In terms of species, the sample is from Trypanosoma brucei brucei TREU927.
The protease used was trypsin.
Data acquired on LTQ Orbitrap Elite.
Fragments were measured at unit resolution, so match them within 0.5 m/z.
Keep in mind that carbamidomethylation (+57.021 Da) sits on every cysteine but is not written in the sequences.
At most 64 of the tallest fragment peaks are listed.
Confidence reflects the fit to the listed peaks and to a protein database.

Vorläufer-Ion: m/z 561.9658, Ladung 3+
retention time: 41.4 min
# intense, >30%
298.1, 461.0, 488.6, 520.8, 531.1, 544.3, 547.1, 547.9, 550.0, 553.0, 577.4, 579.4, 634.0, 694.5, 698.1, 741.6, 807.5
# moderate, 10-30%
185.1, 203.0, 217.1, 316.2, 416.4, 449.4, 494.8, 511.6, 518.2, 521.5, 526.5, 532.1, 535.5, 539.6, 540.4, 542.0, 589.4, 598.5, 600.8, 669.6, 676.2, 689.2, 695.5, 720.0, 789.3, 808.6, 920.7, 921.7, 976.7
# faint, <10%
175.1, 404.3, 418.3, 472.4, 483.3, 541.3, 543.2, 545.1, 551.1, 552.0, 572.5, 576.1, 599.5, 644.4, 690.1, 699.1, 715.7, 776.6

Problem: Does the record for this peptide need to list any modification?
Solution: The answer is no.

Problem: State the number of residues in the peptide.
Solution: Length: 16 residues.

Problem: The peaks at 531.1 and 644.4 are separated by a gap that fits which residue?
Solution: The gap amounts to 113.3; the matching residue is leucine or isoleucine (L/I) at residue mass 113.1.

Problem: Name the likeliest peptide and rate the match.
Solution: {"DSSGALLPHYAAVLNR": 0.99}

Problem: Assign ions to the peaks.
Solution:
y1 175.1
y5 572.5
y8^2 472.4
y9^2 520.8
y10^2 577.4
y11^2 634.0
y12^2 669.6
y13^2 698.1
y14^2 741.6
y14^3 494.8
b2 203.0
b5 418.3
b6 531.1
b7 644.4
b10^2 521.5
y4-H2O 483.3
b2-H2O 185.1
b6+i 532.1